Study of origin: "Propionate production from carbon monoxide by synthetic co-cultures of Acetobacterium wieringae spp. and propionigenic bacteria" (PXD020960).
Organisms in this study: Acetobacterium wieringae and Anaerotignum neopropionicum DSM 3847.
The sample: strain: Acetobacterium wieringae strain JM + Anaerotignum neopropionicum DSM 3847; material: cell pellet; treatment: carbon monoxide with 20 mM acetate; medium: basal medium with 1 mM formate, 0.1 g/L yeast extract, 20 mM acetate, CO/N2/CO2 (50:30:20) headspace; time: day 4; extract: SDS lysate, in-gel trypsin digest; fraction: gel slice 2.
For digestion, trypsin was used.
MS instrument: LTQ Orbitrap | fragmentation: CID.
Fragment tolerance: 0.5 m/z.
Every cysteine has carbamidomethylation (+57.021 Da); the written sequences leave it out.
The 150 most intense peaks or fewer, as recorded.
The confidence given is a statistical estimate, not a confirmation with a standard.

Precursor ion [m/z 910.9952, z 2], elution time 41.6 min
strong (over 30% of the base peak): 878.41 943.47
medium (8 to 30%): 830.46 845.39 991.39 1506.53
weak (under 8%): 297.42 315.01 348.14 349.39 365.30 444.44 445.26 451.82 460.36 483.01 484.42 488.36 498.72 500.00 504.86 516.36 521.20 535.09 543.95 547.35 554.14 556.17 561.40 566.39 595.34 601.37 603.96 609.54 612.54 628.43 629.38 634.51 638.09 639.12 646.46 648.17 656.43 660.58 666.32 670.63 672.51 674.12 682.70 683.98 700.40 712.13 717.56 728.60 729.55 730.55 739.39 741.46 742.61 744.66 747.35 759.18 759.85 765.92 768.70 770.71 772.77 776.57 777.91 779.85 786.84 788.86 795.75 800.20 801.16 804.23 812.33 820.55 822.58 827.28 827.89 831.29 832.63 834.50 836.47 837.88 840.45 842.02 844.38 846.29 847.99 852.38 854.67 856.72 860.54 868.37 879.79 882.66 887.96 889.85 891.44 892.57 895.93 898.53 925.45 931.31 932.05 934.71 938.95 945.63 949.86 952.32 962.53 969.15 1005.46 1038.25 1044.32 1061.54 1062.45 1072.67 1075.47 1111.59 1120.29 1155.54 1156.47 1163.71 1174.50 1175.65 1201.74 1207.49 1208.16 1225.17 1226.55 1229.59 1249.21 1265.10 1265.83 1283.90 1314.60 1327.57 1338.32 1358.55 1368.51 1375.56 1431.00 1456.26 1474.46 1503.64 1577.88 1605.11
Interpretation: SKVPAYLAIPDAGGYSVL
ID confidence: 99%
Modified residues: none
Formula: C85H133N19O25
Precursor error: +2.1 ppm
Intensity explained: 67%
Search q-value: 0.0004
Termini: one end was not made by the enzyme
Peak labels: 629.38 = b6-NH3 | 646.46 = b6 | 759.18 = b7 | 830.46 = b8 | 831.29 = b8 M+1 | 845.39 = b17^2 | 878.41 = y9 | 925.45 = b9-H2O | 943.47 = b9 | 991.39 = y10 | 1062.45 = y11 | 1155.54 = b11 | 1156.47 = b11 M+1 | 1175.65 = y12 | 1226.55 = b12 | 1503.64 = b15 | 1506.53 = y15